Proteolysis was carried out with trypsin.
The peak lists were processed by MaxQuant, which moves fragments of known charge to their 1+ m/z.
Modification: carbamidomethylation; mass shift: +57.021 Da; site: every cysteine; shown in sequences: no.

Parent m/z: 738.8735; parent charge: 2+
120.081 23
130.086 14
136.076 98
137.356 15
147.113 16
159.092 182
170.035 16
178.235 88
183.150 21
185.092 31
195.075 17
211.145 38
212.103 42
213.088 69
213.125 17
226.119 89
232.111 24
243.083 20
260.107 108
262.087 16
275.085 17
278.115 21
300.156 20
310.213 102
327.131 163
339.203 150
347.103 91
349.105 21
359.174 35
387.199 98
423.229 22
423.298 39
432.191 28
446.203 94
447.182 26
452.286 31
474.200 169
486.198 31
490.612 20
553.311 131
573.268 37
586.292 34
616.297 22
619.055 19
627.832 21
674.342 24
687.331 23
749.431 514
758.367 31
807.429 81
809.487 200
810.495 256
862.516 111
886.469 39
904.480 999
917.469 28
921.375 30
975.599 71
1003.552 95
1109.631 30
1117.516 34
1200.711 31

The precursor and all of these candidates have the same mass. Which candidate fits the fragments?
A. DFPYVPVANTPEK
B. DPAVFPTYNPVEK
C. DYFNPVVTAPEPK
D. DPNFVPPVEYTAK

Answer: D

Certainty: 99%
Fragment matches:
120.081	imm(F)
130.086	y1-NH3+
136.076	imm(Y)
147.113	y1+
185.092	a2+
195.075	b2-H2O+
213.088	b2+
327.131	b3+
359.174	int(PNF)
446.203	a4+
474.200	b4+
573.268	b5+
586.292	int(PPVEY)
807.429	y7+
886.469	y8-H2O+
904.480	y8+
1003.552	y9+